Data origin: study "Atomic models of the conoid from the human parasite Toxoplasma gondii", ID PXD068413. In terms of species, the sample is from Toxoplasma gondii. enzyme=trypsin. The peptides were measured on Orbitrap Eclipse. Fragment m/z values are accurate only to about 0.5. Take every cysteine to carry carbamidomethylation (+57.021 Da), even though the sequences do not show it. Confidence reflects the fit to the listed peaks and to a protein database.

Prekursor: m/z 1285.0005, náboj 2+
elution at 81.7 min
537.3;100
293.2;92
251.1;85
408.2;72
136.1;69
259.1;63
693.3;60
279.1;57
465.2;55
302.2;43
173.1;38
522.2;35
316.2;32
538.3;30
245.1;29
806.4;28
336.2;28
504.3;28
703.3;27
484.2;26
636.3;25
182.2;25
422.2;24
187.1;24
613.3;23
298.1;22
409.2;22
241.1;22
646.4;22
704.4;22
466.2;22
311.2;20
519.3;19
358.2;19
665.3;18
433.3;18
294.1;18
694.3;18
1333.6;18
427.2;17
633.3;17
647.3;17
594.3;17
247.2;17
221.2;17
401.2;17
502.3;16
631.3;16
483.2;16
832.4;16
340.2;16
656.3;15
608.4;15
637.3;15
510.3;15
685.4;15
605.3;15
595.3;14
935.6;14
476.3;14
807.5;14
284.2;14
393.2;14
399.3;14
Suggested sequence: DYEEVGIETAEGEGEEEGYGDEY [confident]
Formula: C108H149N23O50; Precursor error: +1.6 ppm; Intensity explained: 55%; Bond coverage: 14 of 22; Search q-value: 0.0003; Precursor neutral mass: 2567.986 Da; Order taken from the database: D1-Y2, T9-E11, G12-E16, G20-D21
Ions assigned:
136.1 immonium Y
182.2 y1
251.1 a2
279.1 b2
293.2 y2-18
311.2 y2
408.2 b3
409.2 b3 iso1
465.2 y4-18
466.2 y4-18 iso1
483.2 y4
519.3 b4-18
537.3 b4
538.3 b4 iso1
608.4 a5
636.3 b5
646.4 y5
665.3 a6
685.4 y6-18
693.3 b6
694.3 b6 iso1
703.3 y6
806.4 b7
807.5 b7 iso1
832.4 y7
935.6 b8
1333.6 y12